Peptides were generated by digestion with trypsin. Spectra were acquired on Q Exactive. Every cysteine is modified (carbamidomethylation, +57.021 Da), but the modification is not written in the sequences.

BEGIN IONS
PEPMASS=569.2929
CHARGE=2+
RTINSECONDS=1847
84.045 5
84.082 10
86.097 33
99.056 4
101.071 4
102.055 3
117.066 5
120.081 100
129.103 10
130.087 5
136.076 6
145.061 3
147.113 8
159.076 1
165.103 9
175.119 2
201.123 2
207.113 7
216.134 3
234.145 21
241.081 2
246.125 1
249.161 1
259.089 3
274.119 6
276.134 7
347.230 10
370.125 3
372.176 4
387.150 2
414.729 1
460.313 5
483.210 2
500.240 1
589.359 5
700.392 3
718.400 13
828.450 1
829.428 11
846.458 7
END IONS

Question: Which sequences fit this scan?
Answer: GSFQEELLSK
Assignment confidence: firm, 99%

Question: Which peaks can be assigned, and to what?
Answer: imm. E-H2O 84.045 | imm. K-NH3 84.082 | imm. L/I 86.097 | imm. Q 101.071 | imm. E 102.055 | a2 117.066 | imm. F 120.081 | y1-H2O 129.103 | y1-NH3 130.087 | b2 145.061 | y1 147.113 | int(LS) 201.123 | y2-H2O 216.134 | y2 234.145 | b3-H2O 274.119 | int(FQ) 276.134 | y3 347.230 | int(EEL) 372.176 | int(QEE) 387.150 | y7-H2O^2 414.729 | y4 460.313 | y5 589.359 | y6-H2O 700.392 | y6 718.400 | y7-H2O 828.450 | y7-NH3 829.428 | y7 846.458

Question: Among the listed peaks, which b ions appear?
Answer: b2.

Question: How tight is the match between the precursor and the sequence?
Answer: m/z calculated: 569.2930. Resulting error: -0.1 ppm.